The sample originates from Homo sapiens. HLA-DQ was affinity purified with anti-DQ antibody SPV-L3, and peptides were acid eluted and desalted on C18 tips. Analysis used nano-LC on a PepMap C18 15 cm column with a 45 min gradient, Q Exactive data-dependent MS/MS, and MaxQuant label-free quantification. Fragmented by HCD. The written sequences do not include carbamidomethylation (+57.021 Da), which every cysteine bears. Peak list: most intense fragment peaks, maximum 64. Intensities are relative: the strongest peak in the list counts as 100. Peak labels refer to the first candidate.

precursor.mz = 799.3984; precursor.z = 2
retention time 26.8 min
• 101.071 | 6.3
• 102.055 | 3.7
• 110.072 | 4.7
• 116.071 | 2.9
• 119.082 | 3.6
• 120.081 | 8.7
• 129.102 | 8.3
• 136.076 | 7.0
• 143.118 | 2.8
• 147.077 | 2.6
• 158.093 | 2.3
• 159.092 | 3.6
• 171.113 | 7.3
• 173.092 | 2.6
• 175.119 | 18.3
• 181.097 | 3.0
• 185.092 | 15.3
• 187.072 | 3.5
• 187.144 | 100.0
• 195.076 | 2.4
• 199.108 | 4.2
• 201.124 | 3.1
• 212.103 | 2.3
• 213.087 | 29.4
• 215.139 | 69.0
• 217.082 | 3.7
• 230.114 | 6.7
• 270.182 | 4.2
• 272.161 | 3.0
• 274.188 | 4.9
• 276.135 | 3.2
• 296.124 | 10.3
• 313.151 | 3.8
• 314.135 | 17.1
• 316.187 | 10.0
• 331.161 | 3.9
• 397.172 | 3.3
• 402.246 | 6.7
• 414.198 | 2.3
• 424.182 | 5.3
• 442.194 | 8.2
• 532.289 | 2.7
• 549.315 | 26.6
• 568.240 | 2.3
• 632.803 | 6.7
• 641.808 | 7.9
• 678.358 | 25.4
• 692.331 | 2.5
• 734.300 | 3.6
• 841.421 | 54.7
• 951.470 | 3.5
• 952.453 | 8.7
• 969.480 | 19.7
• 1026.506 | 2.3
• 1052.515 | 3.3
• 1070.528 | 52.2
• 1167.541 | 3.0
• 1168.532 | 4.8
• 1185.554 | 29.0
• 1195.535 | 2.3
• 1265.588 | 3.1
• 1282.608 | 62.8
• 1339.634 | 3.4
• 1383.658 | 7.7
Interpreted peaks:
| m/z | ion |
|---|---|
| 175.12 | y1 +R |
| 274.19 | y2 +V |
| 402.25 | y3 +Q |
| 549.32 | y4 +F |
| 678.36 | y5 +E |
| 841.42 | y6 +Y |
| 969.48 | y7 +Q |
| 1070.53 | y8 +T |
| 1185.55 | y9 +D |
| 1282.61 | y10 +P |
| 641.81 | y10 2+ |
| 1383.66 | y11 +T |
| 692.33 | y11 2+ |
| 215.14 | b2 +TL |
| 316.19 | b3 +T |
| 158.09 | y1-NH3 |
| 532.29 | y4-NH3 |
| 951.47 | y7-H2O |
| 952.45 | y7-NH3 |
| 1052.52 | y8-H2O |
| 1167.54 | y9-H2O |
| 1168.53 | y9-NH3 |
| 1265.59 | y10-NH3 |
| 632.80 | y10-H2O 2+ |
| 187.14 | a2 |
| 171.11 | internal TP-CO |
| 181.10 | internal TP-H2O |
| 185.09 | internal PD-CO |
| 199.11 | internal TP |
| 212.10 | internal TQ-H2O |
| 213.09 | internal PD |
| 217.08 | internal DT |
| 230.11 | internal TQ |
| 276.14 | internal FQ |
| 296.12 | internal TPD-H2O |
| 314.14 | internal TPD |
| 442.19 | internal PDTQ |
| 568.24 | internal QYEF |
| 734.30 | internal PDTQYE |
| 101.07 | Imm-Q |
| 102.06 | Imm-E |
| 120.08 | Imm-F |
| 136.08 | Imm-Y |
Best match: TLTPDTQYEFQVR
ID confidence: 99%
Precursor mass error: +2.4 ppm
Share of listed intensity explained: 90%
From protein: Interleukin-2 receptor subunit beta (IL2RB, P14784)
Location: 197-209
Precursor neutral mass: 1596.782 Da
Order not shown by the fragments: T1-L2